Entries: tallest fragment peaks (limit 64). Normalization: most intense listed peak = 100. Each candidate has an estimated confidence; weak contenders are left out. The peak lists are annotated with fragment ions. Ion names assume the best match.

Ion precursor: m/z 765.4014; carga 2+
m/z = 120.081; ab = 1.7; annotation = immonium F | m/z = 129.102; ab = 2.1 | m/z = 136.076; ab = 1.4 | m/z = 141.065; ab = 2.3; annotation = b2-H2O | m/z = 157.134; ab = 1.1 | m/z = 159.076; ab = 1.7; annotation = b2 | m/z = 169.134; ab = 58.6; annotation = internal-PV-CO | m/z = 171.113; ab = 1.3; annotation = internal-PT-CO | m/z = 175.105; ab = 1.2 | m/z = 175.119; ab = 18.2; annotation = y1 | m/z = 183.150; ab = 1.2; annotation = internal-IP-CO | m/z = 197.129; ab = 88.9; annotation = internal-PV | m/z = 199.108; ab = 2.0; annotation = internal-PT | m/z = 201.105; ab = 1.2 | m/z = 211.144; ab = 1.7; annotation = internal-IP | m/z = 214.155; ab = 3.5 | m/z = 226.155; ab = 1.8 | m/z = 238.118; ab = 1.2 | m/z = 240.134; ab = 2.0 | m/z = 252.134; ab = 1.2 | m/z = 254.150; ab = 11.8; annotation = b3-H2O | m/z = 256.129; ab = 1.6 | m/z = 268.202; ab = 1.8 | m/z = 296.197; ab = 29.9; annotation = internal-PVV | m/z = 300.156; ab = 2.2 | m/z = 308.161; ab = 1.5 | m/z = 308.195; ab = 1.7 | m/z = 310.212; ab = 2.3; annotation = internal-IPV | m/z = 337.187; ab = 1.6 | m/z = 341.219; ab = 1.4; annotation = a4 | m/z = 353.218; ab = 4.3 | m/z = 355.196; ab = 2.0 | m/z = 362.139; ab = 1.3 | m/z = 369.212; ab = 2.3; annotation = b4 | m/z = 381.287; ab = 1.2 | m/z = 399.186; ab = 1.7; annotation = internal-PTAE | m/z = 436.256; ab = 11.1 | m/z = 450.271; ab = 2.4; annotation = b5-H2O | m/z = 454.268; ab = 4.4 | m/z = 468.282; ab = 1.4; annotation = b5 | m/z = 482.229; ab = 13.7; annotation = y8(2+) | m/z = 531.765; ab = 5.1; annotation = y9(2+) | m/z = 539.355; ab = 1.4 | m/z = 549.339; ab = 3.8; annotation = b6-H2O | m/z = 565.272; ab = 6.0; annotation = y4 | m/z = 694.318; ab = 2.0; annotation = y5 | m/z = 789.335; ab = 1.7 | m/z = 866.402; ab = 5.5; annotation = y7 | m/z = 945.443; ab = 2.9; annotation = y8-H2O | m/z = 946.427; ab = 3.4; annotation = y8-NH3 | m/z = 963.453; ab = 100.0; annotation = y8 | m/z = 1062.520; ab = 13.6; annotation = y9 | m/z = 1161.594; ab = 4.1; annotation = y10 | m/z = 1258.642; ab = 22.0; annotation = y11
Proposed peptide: GTIPVVPTAEFQDR - 0.99
Formula: C68H108N18O22 | Calculated monoisotopic mass: 1528.7886 Da | Precursor error: -0.2 ppm | Protein: Glutamate dehydrogenase 1, mitochondrial (Glud1, P26443) | Location: 483-496 | Taxon: Mus musculus | Neutral mass: 1528.788 Da | Order taken from the database: G1-T2, T8-A9, F11-D13

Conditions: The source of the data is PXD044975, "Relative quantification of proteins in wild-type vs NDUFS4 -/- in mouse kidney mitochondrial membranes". In terms of species, the sample is from Mus musculus. Digestion: trypsin. Fragment spectra were generated by HCD and measured on Q Exactive HF.